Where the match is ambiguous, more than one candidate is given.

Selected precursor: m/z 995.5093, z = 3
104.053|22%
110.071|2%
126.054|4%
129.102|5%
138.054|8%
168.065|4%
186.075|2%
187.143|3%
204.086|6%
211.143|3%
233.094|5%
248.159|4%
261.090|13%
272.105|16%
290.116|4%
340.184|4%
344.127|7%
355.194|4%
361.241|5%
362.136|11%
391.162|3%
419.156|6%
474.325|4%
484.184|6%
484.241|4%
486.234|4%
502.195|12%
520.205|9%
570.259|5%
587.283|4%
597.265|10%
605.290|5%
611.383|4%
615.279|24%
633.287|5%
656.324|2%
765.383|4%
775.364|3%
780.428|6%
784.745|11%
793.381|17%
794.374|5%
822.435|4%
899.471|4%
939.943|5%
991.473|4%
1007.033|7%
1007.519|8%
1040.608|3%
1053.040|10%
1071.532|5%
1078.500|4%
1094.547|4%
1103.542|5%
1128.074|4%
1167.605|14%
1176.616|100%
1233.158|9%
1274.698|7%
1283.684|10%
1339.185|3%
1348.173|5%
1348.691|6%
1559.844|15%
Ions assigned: y(21)^2 at 1176.616 | b(6)-H2O at 615.279 | Imm-M at 104.053 | b(3)-H2O at 272.105 | y(14) at 1559.844 | y(21)-H2O^2 at 1167.605 | ME internal at 261.090 | b(5)-H2O at 502.195 | TME internal at 362.136 | y(23)^2 at 1283.684 | b(5) at 520.205 | y(22)^2 at 1233.158 | TME-H2O internal at 344.127 | y(18)^2 at 1007.033 | y(11) at 1274.698 | y(14)^2 at 780.428 | b(4) at 419.156 | y(3) at 361.241 | b(6) at 633.287 | TM internal at 233.094 | y(1)-H2O at 129.102 | y(19)^2 at 1071.532 | a(6) at 605.290 | y(16)^2 at 899.471 | PLE internal at 340.184 | y(2) at 248.159 | b(3) at 290.116 | y(20)^2 at 1128.074 | y(4) at 474.325 | y(5) at 611.383 | a(4) at 391.162 | y(9) at 1040.608 | LP internal at 211.143 | y(24)-H2O^2 at 1339.185 | Imm-H at 110.071 | PLESQT internal at 656.324
Best hit: GTMETLPLESQTHPTSPHSLQTHILTK (99%)
Modified residues: none; Precursor error: -0.4 ppm; Protein match: Protein SPATA31F1 (SPATA31F1, Q6ZU69); Residues: 864-890; Protein's organism: Homo sapiens; Order not fixed by the main ion series: G1-M3, S10-Q11, T12-H13, P14-S16, P17-H18, S19-T22, T26-K27

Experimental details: Biological source: Homo sapiens. Sample details: material: ejaculated spermatozoa. The protease here was trypsin. The fragments were produced by HCD.